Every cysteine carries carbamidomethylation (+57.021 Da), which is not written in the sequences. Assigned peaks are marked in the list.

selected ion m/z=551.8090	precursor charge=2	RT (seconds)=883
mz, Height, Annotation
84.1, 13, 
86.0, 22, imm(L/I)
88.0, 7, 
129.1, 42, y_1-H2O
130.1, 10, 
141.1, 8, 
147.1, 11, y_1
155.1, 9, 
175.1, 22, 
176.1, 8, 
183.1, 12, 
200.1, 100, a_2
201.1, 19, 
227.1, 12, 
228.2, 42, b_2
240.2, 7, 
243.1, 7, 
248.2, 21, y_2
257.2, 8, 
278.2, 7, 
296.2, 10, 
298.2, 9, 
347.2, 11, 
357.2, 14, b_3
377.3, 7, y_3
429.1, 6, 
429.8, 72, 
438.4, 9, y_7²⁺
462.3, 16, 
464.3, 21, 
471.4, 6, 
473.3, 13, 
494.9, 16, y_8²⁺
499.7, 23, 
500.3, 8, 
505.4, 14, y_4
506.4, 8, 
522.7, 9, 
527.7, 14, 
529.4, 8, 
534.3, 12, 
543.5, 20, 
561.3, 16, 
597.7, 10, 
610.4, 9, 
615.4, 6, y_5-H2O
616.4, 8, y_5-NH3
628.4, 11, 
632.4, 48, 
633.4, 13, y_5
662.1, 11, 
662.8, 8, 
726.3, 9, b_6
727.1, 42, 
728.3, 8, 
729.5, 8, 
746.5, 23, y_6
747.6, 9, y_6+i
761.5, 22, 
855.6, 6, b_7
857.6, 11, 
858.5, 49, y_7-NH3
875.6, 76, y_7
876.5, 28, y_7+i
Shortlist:
  NIELQKETK (0.99)
Elemental formula: C47H83N13O17 | Error: +0.4 ppm | Cleavages seen: 8 of 8 | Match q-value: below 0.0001 | Source protein: Uncharacterized protein (TGME49_308860, A0A125YYN9) | Residues: 326-334 | Order taken from the database: none

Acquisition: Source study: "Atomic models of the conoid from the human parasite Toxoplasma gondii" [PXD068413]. organism=Toxoplasma gondii. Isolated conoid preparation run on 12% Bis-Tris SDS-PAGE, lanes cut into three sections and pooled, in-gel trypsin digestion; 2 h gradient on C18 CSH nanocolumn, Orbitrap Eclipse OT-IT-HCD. Proteolytic enzyme: trypsin. The instrument in this experiment was Orbitrap Eclipse. Fragments were measured at unit resolution, so match them within 0.5 m/z.